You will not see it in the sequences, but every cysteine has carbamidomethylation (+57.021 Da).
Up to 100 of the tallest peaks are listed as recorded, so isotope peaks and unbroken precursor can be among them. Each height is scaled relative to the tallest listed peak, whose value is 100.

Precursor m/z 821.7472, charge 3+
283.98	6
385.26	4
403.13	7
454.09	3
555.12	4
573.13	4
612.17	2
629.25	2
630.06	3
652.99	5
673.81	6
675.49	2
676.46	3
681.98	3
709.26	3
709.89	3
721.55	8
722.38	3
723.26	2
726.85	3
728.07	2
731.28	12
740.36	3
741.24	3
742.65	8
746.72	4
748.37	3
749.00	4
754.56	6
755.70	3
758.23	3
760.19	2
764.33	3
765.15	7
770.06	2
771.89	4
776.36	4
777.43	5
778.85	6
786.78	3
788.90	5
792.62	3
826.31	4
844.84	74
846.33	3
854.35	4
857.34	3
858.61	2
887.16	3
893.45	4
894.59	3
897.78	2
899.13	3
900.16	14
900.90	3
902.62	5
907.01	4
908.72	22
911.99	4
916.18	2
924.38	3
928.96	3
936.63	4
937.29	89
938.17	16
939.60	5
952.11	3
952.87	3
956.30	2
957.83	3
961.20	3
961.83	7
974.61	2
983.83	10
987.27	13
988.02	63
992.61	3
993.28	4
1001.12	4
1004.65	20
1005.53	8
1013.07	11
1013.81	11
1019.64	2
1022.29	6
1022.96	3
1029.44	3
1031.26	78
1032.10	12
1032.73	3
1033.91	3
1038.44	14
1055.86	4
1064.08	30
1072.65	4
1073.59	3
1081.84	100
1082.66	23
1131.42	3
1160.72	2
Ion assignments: 844.84 = y15²⁺; 908.72 = y16²⁺; 937.29 = y17²⁺; 987.27 = y18²⁺; 1031.26 = y19²⁺; 1081.84 = y20²⁺; 721.55 = y20³⁺; 403.13 = b4; 776.36 = b8
ID: DSVTSTGQPFWSGPKRAPTPLSF
Probability correct: 0.90
Modifications: none
Molecular formula: C112H167N29O34
Theoretical neutral mass: 2462.2230 Da
From protein: Ubiquitin-activating enzyme E1 1 (ptr3, O94609)
Location: 692-714
Protein's organism: Schizosaccharomyces pombe

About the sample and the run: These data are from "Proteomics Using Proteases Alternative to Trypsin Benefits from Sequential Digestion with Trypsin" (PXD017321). The biological material was derived from Schizosaccharomyces pombe OY26. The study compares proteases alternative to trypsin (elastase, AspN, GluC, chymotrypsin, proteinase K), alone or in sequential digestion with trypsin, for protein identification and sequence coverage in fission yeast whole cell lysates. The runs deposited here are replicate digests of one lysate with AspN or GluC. Conditions of this sample: strain: oy26; material: whole cell lysate; extract: in-gel digest with AspN. Cleavage enzyme: Asp-N. Instrument: LTQ Orbitrap Elite, CID. Fragment m/z values are accurate only to about 0.5.